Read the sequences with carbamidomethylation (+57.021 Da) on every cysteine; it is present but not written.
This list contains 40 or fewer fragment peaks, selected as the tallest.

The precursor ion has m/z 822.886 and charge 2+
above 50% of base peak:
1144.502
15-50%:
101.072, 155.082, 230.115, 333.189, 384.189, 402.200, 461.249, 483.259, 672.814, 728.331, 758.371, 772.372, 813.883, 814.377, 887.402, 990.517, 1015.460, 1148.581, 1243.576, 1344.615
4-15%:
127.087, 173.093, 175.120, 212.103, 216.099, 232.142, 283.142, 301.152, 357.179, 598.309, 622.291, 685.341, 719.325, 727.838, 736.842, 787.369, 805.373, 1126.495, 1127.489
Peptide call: ATQTVEQDSSHQTGR
Confidence in the match: 99%
Bonds covered: 14 of 14
From protein: Cornulin (CRNN, Q9UBG3)
Residues: 238-252
Order not shown by the fragments: none
Matched peaks: imm. Q (101.072) | b2-18 (155.082) | b2 (173.093) | y1 (175.120) | int TQ-18 (212.103) | int TQ (230.115) | y2 (232.142) | b3-18 (283.142) | b3 (301.152) | y3 (333.189) | int VEQ (357.179) | b4-18 (384.189) | b4 (402.200) | y4 (461.249) | b5-18 (483.259) | y5 (598.309) | y11^2 (622.291) | y12^2 (672.814) | y6 (685.341) | y13-18^2 (727.838) | y13-17^2 (728.331) | y13^2 (736.842) | b7 (758.371) | y7 (772.372) | y14^2 (787.369) | precursor-18^2 (813.883) | precursor-17^2 (814.377) | y8 (887.402) | y9 (1015.460) | y10-18 (1126.495) | y10 (1144.502) | y11 (1243.576) | y12 (1344.615)

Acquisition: Sample from Homo sapiens. Conditions of this sample: material: saliva; clinical group: healthy; fraction: 4. Which fragmentation method? HCD.